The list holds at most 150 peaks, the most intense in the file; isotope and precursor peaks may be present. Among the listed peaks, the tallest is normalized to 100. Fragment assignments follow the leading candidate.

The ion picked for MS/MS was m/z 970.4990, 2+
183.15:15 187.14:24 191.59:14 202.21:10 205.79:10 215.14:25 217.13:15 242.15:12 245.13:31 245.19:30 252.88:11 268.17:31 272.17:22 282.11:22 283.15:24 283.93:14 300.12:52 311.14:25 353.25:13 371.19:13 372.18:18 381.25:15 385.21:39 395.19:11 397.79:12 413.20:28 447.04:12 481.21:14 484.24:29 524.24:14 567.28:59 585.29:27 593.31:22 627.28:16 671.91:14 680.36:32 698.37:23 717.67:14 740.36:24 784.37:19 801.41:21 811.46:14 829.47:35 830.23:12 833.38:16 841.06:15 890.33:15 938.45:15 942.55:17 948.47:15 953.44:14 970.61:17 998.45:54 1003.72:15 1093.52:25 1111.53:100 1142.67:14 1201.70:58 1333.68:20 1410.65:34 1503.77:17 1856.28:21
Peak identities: y2 +LL (245.19), y8 (829.47), y9 +L (942.55), b2 +FY (311.14), b5 +STQ (627.28), b6 +I (740.36), b8 +EE (998.45), b9 +L (1111.53), b12 +PSD (1410.65), y8-H2O (811.46), b4-H2O (481.21), b9-H2O (1093.52), a2 (283.15), int(PSD-H2O) (282.11), int(PSD) (300.12), int(QIE) (371.19), int(IEE) (372.18), int(LPSD) (413.20), int(PSDIA) (484.24), int(PSDIAT) (585.29)
ID: FYSTQIEELPSDIATLL
Confidence in the match: 90%
Modified residues: none | Theoretical neutral mass: 1938.9826 Da | Explained intensity: 42% | Backbone bonds with an ion: 7 of 16 | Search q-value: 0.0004 | Taxon: Saccharomyces cerevisiae | Observed mass: 1938.983 Da | Order not fixed by the main ion series: F1-Y2, S3-Q5, P10-D12, I13-T15

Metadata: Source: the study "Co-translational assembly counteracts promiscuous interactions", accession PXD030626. Sample from Saccharomyces cerevisiae. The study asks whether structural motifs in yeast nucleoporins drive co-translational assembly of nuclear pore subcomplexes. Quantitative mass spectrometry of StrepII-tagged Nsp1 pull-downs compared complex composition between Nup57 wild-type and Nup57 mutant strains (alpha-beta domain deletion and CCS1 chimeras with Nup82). Protein digestion was performed with trypsin. Instrument used: Orbitrap Fusion Lumos. Processing: isotope clusters collapsed and converted to charge 1; other peaks left as measured.